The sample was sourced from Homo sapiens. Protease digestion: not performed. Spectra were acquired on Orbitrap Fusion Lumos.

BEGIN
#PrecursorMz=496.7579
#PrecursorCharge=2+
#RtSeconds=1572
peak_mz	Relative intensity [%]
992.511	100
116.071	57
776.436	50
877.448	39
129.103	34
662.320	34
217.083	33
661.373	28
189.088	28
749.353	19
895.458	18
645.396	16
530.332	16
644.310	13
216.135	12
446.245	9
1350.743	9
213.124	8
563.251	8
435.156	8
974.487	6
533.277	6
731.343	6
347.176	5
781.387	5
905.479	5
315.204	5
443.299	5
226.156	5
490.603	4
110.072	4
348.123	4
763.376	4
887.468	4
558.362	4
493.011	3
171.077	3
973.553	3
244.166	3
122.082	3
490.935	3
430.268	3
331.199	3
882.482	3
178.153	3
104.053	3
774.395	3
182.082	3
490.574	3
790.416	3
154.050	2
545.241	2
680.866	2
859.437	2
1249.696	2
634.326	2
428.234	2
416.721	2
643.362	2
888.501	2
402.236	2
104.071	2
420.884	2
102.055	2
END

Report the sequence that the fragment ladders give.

With m/z 496.7579 and charge 2+, the precursor has a neutral mass of 991.501 Da.

y ladder from the C-terminus, baseline water + proton = 19.018:
y1 116.071: +97.053 = P
y2 244.166: +128.095 = K
y3 331.199: +87.033 = S
y4 430.268: +99.069 = V
y5 558.362: +128.094 = K
y6 645.396: +87.034 = S
y7 776.436: +131.040 = M
y8 905.479: +129.043 = E
Beyond the last y ion, up to the whole peptide (MH+): 87.03 = S

The b ladder begins at 1.007 (a proton) and is read from the N-terminus:
b2 217.083: +216.076 = a gap that may be C + L/I, or D + T, or E + S (this step gives no order)
b3 348.123: +131.040 = M
b4 435.156: +87.033 = S
b5 563.251: +128.095 = K
b6 662.320: +99.069 = V
b7 749.353: +87.033 = S
b8 877.448: +128.095 = K
From: last b ion; to: whole peptide (MH+ - H2O); difference: 97.05 = P

Peptide matched to the spectrum: SEMSKVSKP, computed mass 991.501 Da.

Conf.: very strong
Peak labels: {"precursor": 992.511, "y1": 116.071, "y7": 776.436, "b8": 877.448, "b6": 662.320, "b2": 217.083, "a2": 189.088, "b7": 749.353, "y6": 645.396, "b6-H2O": 644.310, "int. SK": 216.135, "int. MSKV": 446.245, "b5": 563.251, "b4": 435.156, "b7-H2O": 731.343, "int. MSK": 347.176, "y8": 905.479, "int. SKV": 315.204, "int. KVSK": 443.299, "y2-H2O": 226.156, "b3": 348.123, "y8-H2O": 887.468, "y5": 558.362, "y2": 244.166, "y4": 430.268, "y3": 331.199, "immonium M": 104.053, "b5-H2O": 545.241, "b8-H2O": 859.437, "a6": 634.326, "int. SKVS": 402.236, "immonium E": 102.055}